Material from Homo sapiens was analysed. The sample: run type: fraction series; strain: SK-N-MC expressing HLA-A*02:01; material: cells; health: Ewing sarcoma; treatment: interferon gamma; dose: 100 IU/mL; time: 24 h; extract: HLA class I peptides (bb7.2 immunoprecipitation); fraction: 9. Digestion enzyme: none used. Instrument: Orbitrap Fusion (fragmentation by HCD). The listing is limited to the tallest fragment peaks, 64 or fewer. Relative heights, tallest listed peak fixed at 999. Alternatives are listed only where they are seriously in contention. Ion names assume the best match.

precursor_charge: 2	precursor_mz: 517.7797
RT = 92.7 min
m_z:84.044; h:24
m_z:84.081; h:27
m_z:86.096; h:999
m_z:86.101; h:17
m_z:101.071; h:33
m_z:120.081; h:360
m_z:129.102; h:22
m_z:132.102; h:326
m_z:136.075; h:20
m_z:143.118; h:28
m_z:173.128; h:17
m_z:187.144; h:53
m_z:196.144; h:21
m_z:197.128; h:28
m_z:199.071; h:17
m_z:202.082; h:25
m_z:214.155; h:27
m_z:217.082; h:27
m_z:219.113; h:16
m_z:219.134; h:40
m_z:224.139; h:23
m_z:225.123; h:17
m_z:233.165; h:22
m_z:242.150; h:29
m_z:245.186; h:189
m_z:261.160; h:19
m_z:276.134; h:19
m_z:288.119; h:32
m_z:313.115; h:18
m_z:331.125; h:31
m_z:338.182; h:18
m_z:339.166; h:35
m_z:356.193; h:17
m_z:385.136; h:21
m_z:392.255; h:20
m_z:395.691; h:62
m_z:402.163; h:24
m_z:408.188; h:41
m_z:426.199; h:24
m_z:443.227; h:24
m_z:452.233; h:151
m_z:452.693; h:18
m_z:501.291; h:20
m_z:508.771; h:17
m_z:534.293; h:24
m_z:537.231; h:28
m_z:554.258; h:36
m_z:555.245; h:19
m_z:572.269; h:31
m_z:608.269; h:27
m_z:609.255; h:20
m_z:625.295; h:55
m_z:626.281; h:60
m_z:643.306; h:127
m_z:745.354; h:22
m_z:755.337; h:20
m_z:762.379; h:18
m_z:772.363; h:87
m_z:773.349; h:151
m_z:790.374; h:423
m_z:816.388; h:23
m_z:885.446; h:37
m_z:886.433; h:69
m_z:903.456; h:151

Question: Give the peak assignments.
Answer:
132.10 y1
245.19 y2
392.26 y3
242.15 b2
356.19 b3
443.23 b4
572.27 b5
643.31 b6
790.37 b7
903.46 b8
224.14 b2-H2O
225.12 b2-NH3
338.18 b3-H2O
339.17 b3-NH3
426.20 b4-NH3
554.26 b5-H2O
555.25 b5-NH3
625.30 b6-H2O
626.28 b6-NH3
772.36 b7-H2O
773.35 b7-NH3
885.45 b8-H2O
886.43 b8-NH3
101.07 a1
214.16 a2
762.38 a7
508.77 precursor-H2O++
199.07 int(SE-H2O)
202.08 int(NS)
217.08 int(SE)
219.11 int(AF)
233.17 int(FL-CO)
261.16 int(FL)
288.12 int(SEA)
313.12 int(NSE-H2O)
331.13 int(NSE)
402.16 int(NSEA)
84.04 immonium E-H2O
86.10 immonium L/I
120.08 immonium F

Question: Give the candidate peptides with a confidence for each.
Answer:
1) QLNSEAFLL: firm